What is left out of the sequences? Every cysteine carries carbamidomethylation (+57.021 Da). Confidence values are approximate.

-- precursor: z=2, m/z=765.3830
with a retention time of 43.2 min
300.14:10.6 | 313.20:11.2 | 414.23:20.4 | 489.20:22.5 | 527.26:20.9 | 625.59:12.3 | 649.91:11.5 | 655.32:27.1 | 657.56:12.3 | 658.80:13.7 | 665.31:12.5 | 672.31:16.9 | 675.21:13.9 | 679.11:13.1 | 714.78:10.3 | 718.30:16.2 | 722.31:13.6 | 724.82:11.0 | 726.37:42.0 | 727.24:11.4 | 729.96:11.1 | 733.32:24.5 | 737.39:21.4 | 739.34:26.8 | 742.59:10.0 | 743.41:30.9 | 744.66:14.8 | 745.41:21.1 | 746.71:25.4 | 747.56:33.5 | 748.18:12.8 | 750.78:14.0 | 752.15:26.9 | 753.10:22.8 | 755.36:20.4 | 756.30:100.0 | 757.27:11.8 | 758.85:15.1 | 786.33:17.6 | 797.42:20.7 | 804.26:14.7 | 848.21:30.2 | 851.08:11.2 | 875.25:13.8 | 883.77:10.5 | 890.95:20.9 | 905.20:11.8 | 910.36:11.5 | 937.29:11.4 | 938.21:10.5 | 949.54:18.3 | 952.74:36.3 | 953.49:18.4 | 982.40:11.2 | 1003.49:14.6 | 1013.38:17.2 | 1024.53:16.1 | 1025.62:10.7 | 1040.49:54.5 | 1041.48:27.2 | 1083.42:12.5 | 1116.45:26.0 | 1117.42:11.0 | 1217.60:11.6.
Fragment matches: 313.20: y2 +QR[+10.0083] | 414.23: y3 +T | 527.26: y4 +I | 655.32: y5 +Q | 726.37: y6 +A | 797.42: y7 +A | 1013.38: y9 +DT | 733.32: b7 | 804.26: b8 +A | 1003.49: b10 +AQ | 1116.45: b11 +I | 1217.60: b12 +T | 786.33: b8-H2O | 489.20: a5 | 756.30: prec-H2O++ | 727.24: y6 iso1 | 1117.42: b11 iso1
Likeliest peptide: SWTAADTAAQITQR[+10.0083]
Probability correct: 99%
Mods: a heavy SILAC label on R14
Chemical formula: C58[13C]6H102N16[15N]4O23
Calculated monoisotopic mass: 1528.7509 Da
Mass error: +0.3 ppm
Intensity explained: 33%
Precursor neutral mass: 1528.751 Da
Residues whose order the peaks leave open: S1-A5, D6-T7, Q13-R14

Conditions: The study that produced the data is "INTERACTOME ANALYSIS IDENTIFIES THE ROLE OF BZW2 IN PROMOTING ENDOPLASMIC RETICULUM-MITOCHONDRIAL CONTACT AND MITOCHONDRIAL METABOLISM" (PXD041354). Sample origin: Homo sapiens. Experimental condition: strain: HEK293; material: cells; genotype: stable BZW2 expression; extract: anti-FLAG immunoprecipitation. Proteolysis was carried out with trypsin. Instrument = Orbitrap Fusion; fragmentation = CID. MS2 resolution: low (0.5 m/z tolerance).